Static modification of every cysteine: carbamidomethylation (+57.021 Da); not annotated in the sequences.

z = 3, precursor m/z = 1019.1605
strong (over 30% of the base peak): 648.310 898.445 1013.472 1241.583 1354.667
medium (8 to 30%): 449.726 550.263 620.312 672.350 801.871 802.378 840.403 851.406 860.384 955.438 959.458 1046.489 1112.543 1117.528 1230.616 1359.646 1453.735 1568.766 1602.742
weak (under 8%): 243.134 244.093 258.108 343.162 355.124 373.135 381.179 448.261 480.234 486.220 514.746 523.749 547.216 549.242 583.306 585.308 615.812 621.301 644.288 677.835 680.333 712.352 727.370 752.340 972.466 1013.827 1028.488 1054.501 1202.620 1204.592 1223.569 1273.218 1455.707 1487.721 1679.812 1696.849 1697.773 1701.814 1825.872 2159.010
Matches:
1. RDNYVPDVSALEQDVIEVDPESHGMLK	very high
Calculated mass: 3054.4604 Da; Precursor error: -0.2 ppm; Cleavages seen: 17 of 26; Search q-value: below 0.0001; From protein: Small ribosomal subunit protein eS17 (NEZAVI_LOCUS11245, A0A9P0HI93); Residues: 81-107; Measured neutral mass: 3054.460 Da; Order not shown by the fragments: R1-Y4, P6-D7, P20-E21, S22-H23, G24-K27
Fragment annotation: 648.31 [b5], 898.45 [y8], 1241.58 [y11], 1354.67 [y12], 1013.47 [y9], 1117.53 [b10], 1112.54 [y10], 959.46 [b8], 860.38 [b7], 1359.65 [b12], 1230.62 [b11], 550.26 [b10-H2O²⁺], 449.73 [y8²⁺], 1602.74 [b14], 802.38 [b14²⁺ isotope], 1568.77 [y14], 1046.49 [b9], 620.31 [a5], 801.87 [b14²⁺], 1453.74 [y13], 840.40 [y15-NH3²⁺], 672.35 [y6], 851.41 [b15²⁺], 448.26 [y4], 243.13 [int(LE)], 514.75 [b9-H2O²⁺], 1701.81 [b15], 677.84 [y12²⁺], 1204.59 [y22²⁺], 1825.87 [y16], 1223.57 [y11-H2O], 549.24 [b4], 621.30 [y11²⁺], 244.09 [int(QD)], 727.37 [y13²⁺], 972.47 [b17²⁺], 373.14 [int(EQD)], 355.12 [int(EQD-H2O)], 1202.62 [a11], 1487.72 [b13], 680.33 [b12²⁺], 1679.81 [y15-NH3], 480.23 [b8²⁺], 1028.49 [b9-H2O], 258.11 [int(EQ)], 583.31 [int(PDVSAL)], 615.81 [b11²⁺], 343.16 [int(QDV)], 486.22 [int(LEQD)], 523.75 [b9²⁺]

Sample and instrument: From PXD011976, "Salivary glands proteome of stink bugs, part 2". The material is from Nezara viridula. The sample: material: salivary glands; sex and stage: mature female; extract: soluble protein extract, trypsin digest. Digestion: trypsin. Acquisition was done on Q Exactive Plus.